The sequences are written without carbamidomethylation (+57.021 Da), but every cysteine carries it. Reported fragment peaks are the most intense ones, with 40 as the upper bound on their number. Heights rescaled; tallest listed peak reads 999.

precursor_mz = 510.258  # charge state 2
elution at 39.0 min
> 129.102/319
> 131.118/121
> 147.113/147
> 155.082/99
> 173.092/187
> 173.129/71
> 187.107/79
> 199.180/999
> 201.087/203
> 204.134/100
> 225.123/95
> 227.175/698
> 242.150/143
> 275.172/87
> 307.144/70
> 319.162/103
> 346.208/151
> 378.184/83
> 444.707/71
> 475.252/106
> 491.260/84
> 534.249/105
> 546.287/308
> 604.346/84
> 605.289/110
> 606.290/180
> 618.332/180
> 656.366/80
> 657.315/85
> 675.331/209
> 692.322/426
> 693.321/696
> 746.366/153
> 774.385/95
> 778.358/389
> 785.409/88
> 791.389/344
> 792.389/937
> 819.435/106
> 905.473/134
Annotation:
y1-H2O	129.102
y1	147.113
a2	173.092
b2	201.087
y2	307.144
y3	378.184
y4	491.260
y5	604.346
y7	819.435
Candidate: AESQLLACK, probability 0.90
Chemical formula: C42H74N12O15S
Theoretical neutral mass: 1018.5117 Da
Explained intensity: 15%
Cleavages seen: 6 of 8
Precursor neutral mass: 1018.501 Da
Order not fixed by the main ion series: A1-E2, S3-Q4
Probable second peptide in the scan: IKVAEDEAEAEAGAK [z=3] - y3 275.172, y4 346.208, y5 475.252, y6 546.287, y7 675.331, y8 746.366

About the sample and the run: Source species: Cricetulus griseus. Recorded for this sample: strain: CHO-K1 (monoclonal antibody producing); material: cells; medium: SFM-II; treatment: 37 °C (no shift). Enzyme: trypsin. Note that the data were acquired on Orbitrap Eclipse with HCD fragmentation.